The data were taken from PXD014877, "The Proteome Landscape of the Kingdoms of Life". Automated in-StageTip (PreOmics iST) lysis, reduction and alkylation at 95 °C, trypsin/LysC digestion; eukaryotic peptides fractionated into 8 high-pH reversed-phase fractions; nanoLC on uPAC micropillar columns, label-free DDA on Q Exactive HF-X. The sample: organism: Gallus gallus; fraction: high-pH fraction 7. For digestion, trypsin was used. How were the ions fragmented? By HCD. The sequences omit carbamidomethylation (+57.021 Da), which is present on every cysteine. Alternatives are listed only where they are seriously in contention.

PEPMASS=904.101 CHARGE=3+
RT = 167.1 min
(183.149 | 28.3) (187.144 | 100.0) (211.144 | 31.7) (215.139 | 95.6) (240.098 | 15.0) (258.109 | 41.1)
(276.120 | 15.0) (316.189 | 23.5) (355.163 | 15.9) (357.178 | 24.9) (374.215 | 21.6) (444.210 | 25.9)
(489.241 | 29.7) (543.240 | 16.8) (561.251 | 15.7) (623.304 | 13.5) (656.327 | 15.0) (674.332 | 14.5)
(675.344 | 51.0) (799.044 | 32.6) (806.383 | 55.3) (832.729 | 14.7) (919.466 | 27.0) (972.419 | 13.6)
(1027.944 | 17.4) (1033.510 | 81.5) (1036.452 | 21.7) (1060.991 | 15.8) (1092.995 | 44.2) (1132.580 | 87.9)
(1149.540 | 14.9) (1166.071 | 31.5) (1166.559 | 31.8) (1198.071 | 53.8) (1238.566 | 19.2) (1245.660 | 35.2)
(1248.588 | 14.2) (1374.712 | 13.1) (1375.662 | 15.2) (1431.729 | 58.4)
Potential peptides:
1. TLTPIIQEYFEHGDTNEVSEM[Oxidation]LK	fairly confident, 90%
Elemental formula: C119H184N28O42S | Calculated monoisotopic mass: 2709.2844 Da | Explained intensity: 43% | Bond coverage: 8 of 22 | Neutral mass: 2709.281 Da
Identified fragments:
- 187.144: a2
- 215.139: b2
- 316.189: b3
- 444.210: int. TNEV
- 623.304: y5
- 799.044: y20+++
- 832.729: y21+++
- 972.419: y16++
- 1027.944: y17-NH3++
- 1036.452: y17++
- 1060.991: y18-CH4SO++
- 1092.995: y18++
- 1149.540: y19++
- 1166.071: y20-CH4SO++
- 1198.071: y20++
- 1238.566: y11
- 1248.588: y21++
Looks chimeric with: SSTVGEIVNLMSVDAQR (2+, m/z 903.46): b3 276.120, y3 374.215, y4 489.241, b6 561.251, y6 675.344, y7 806.383, y8 919.466, y9 1033.510, y10 1132.580, y11 1245.660, y12 1374.712, y13 1431.729